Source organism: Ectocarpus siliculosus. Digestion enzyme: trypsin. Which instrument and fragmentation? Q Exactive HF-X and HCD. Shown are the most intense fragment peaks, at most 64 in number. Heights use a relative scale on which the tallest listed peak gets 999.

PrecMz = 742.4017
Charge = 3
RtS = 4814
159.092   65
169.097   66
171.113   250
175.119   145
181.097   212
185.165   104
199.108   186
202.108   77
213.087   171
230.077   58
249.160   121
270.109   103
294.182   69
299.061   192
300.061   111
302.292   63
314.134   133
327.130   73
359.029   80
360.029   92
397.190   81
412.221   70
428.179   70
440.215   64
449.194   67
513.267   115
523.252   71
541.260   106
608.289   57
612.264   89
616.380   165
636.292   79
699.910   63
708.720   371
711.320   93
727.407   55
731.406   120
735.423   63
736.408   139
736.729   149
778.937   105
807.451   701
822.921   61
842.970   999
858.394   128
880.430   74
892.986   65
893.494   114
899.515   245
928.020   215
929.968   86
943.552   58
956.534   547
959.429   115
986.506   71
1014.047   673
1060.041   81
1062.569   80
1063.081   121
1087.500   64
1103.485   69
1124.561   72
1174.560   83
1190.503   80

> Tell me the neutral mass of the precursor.
Neutral mass = 3 × (m/z − 1.00728) = 2224.183 Da.

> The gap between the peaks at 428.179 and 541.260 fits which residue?
The gap comes to 113.081. The residue that fits is leucine or isoleucine (L/I), residue mass 113.084.

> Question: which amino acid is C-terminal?
It is arginine (R).

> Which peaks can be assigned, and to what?
* 175.119 = y1 +R
* 616.380 = y6
* 731.406 = y7 +D
* 943.552 = y9 +VL
* 699.910 = y13++
* 735.423 = y14++ +A
* 778.937 = y15++ +S
* 807.451 = y16++ +G
* 842.970 = y17++ +A
* 899.515 = y18++ +L
* 928.020 = y19++ +G
* 956.534 = y20++ +G
* 1014.047 = y21++ +D
* 1062.569 = y22++ +P
* 708.720 = y22+++
* 199.108 = b2 +TP
* 314.134 = b3 +D
* 428.179 = b5 +GG
* 541.260 = b6 +L
* 181.097 = b2-H2O
* 523.252 = b6-H2O
* 171.113 = a2
* 513.267 = a6
* 736.408 = precursor-H2O+++
* 736.729 = precursor-NH3+++
* 213.087 = internal PD
* 230.077 = internal DGG
* 270.109 = internal PDG
* 327.130 = internal PDGG
* 440.215 = internal PDGGL

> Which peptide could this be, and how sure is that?
TPDGGLAGSAGRLEVLDAVLASR
Posterior probability: 99%